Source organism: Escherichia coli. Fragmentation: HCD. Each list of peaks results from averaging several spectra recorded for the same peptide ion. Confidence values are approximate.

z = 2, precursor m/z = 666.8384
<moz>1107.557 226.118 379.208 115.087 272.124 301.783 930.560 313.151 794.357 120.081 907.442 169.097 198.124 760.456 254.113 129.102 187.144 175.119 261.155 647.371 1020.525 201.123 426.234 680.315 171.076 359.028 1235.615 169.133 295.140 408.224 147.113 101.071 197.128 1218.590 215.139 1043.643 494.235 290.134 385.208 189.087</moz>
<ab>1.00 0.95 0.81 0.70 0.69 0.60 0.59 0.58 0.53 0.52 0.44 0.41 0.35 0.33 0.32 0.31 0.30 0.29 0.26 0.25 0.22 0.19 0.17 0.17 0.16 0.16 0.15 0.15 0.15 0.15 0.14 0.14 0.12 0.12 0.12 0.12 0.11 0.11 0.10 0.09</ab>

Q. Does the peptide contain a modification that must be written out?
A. Nope.

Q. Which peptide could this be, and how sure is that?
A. PQSLINWDGFR (0.99)

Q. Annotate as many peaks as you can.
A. 175.119 y1; 379.208 y3; 494.235 y4; 680.315 y5; 794.357 y6; 907.442 y7; 1020.525 y8; 1107.557 y9; 1235.615 y10; 226.118 b2; 313.151 b3; 426.234 b4; 1218.590 y10-NH3; 295.140 b3-H2O; 408.224 b4-H2O; 198.124 a2; 201.123 SL internal; 101.071 imm Q; 120.081 imm F

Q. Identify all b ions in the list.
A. b2, b3 and b4.

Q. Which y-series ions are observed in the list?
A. y1, y3, y4, y5, y6, y7, y8, y9 and y10.